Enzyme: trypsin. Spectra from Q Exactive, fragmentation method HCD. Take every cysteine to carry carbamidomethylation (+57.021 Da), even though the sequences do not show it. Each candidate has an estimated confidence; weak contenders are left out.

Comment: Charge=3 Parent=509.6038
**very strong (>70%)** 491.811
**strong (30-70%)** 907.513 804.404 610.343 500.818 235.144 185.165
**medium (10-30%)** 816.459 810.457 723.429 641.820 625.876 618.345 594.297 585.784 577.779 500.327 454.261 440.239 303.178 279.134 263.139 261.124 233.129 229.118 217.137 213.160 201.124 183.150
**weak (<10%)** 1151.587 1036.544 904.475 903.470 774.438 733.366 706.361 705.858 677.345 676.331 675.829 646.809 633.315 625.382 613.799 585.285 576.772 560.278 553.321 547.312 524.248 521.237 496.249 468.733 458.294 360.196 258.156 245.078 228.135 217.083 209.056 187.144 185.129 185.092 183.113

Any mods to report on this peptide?
None to report.

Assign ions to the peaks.
  235.144 a2
  610.343 y5
  907.513 y8
  810.457 y7
  723.429 y6
  454.261 y8^2+
  440.239 y3
  263.139 b2
  303.178 y2
  553.321 y4
  1036.544 y9
  1151.587 y10

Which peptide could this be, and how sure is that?
YVLDEPSIGLHQR [0.99]

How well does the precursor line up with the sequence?
That is an error of +0.4 ppm, since the calculated m/z is 509.6036.